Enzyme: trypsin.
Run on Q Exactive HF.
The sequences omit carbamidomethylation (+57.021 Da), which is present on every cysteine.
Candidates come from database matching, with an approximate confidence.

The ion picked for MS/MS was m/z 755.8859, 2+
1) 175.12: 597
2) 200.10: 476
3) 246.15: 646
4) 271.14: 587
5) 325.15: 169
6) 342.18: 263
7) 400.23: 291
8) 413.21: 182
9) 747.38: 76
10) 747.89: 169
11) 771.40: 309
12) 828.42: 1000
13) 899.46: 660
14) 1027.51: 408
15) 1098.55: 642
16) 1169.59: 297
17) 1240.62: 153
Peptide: AQAAAAQAGPAIEN[+0.9840]AR
Est. probability: 98%
Lower-ranked matches: none found
Calculated mass: 1509.7536 Da | Mass error: +2.4 ppm | Cleavages seen: 10 of 15 | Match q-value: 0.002 | Observed mass: 1509.757 Da | Order taken from the database: A1-Q2, P10-N14
Peak annotations: y1 (175.12); y2 (246.15); y7 (771.40); y8 (828.42); y9 (899.46); y10 (1027.51); y11 (1098.55); y12 (1169.59); y13 (1240.62); b2 (200.10); b3 (271.14); b4 (342.18); b5 (413.21); b4-17 (325.15)